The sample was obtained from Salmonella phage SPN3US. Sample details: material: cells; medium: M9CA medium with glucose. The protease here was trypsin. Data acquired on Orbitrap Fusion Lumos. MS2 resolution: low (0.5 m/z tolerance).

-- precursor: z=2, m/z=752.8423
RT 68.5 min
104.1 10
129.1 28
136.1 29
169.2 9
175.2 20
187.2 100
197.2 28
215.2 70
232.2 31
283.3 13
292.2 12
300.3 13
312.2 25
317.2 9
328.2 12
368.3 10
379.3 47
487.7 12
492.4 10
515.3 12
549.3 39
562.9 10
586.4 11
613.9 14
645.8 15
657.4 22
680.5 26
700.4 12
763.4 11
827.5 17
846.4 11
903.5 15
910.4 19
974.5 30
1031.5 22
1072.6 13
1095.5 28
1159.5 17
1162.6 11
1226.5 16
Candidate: TLMGQM(+15.99)M(+15.99)MGIFGR (confidence 0.95) / TLMGQM(+15.99)MM(+15.99)GIFGR (confidence 0.05)
Too few site-determining ions to place the modification firmly.
Chemical formula: C62H105N17O18S4
Share of listed intensity explained: 55%
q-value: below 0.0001
Species: Salmonella phage
Stretches of unproven order: T1-L2, G4-Q5
Peak annotations, assuming the first: y1 (175.2), y2 (232.2), y3 (379.3), y4 (492.4), y5 (549.3), y6 (680.5), y7 (827.5), y8 (974.5), y10 (1159.5), y11^2 (645.8), b2 (215.2), b2-H2O (197.2), b3-H2O (328.2), a2 (187.2), imm. M (104.1)